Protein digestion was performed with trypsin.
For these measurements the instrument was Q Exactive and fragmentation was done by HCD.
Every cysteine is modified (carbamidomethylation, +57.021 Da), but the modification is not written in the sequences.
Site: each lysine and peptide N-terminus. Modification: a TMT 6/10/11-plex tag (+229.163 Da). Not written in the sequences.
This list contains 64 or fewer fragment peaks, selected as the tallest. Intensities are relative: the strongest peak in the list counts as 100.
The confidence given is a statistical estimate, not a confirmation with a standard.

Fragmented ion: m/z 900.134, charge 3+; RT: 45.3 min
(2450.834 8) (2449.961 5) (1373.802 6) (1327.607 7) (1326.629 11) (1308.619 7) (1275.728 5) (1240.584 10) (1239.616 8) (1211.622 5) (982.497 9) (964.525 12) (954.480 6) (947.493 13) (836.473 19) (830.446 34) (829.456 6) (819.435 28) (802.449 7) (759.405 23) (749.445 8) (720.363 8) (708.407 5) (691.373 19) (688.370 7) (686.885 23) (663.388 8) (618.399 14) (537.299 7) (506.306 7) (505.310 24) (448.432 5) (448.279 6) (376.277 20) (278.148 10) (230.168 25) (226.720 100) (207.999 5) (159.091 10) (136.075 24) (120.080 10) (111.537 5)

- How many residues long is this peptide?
  19 amino acid residues.

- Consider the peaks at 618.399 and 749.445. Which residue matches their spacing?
  A gap of 131.046 fits methionine (M), residue mass 131.040.

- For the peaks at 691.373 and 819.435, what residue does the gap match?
  The difference is 128.062, which corresponds to glutamine (Q), residue mass 128.059.

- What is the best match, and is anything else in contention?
  FAGWQYQESPPTIQSMLEK
ID confidence: 99%

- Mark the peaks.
  120.080 (F immonium) | 136.075 (Y immonium) | 159.091 (W immonium) | 230.168 (intact tag) | 376.277 (y1+) | 448.279 (b2+) | 505.310 (b3+) | 506.306 (b3+ isotope) | 537.299 (internal PPTIQ) | 618.399 (y3+) | 663.388 (a4+) | 686.885 (y10++) | 691.373 (b4+) | 749.445 (y4+) | 819.435 (b5+) | 836.473 (y5+) | 947.493 (y6-NH3+) | 964.525 (y6+) | 982.497 (b6+) | 1239.616 (b8+) | 1275.728 (y9+) | 1308.619 (b9-H2O+) | 1326.629 (b9+)

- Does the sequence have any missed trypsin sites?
  It has none.

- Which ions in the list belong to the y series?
  y1, y3, y4, y5, y6, y9 and y10.